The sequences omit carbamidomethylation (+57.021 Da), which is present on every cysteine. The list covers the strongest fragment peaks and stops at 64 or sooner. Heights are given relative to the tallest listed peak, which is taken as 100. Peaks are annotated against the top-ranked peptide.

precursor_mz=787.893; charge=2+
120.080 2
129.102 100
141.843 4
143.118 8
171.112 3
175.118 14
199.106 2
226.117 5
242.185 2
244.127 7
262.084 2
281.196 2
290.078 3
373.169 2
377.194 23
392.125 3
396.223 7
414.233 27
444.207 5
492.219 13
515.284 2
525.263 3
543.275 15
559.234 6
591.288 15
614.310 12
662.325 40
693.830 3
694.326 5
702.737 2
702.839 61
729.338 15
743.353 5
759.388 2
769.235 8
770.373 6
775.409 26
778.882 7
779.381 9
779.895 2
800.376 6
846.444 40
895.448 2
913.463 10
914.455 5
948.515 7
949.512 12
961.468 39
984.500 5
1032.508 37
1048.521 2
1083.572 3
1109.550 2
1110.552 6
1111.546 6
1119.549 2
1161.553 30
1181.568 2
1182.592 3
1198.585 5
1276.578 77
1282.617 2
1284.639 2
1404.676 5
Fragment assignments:
| m/z | ion |
|---|---|
| 175.118 | y1+ +R |
| 377.194 | y3+ +AM |
| 492.219 | y4+ +D |
| 591.288 | y5+ +V |
| 662.325 | y6+ +A |
| 775.409 | y7+ +L |
| 846.444 | y8+ +A |
| 961.468 | y9+ +D |
| 1032.508 | y10+ +A |
| 1161.553 | y11+ +E |
| 1276.578 | y12+ +D |
| 1404.676 | y13+ +K |
| 702.839 | y13++ |
| 759.388 | y14++ +L |
| 171.112 | b2+ +GL |
| 414.233 | b4+ +KD |
| 543.275 | b5+ +E |
| 614.310 | b6+ +A |
| 729.338 | b7+ +D |
| 800.376 | b8+ +A |
| 913.463 | b9+ +L |
| 984.500 | b10+ +A |
| 1083.572 | b11+ +V |
| 1198.585 | b12+ +D |
| 693.830 | y13-H2O++ |
| 694.326 | y13-NH3++ |
| 281.196 | b3-H2O+ |
| 396.223 | b4-H2O+ |
| 525.263 | b5-H2O+ |
| 895.448 | b9-H2O+ |
| 1181.568 | b12-NH3+ |
| 143.118 | a2+ |
| 778.882 | precursor-H2O++ |
| 779.381 | precursor-NH3++ |
| 242.185 | internal LK |
| 244.127 | internal KD |
| 373.169 | internal KDE |
| 444.207 | internal KDEA |
Interpretation: GLKDEADALAVDAMR [near certain, 99%]
Modifications: none
Elemental formula: C65H111N19O24S
Calculated monoisotopic mass: 1573.7770 Da
Matched intensity: 74%
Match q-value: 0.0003
Neutral mass: 1573.771 Da
Order not fixed by the main ion series: A13-M14

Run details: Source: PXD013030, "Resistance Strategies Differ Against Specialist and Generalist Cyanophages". The digesting enzyme was trypsin. The instrument in this experiment was Q Exactive; ions were fragmented by HCD.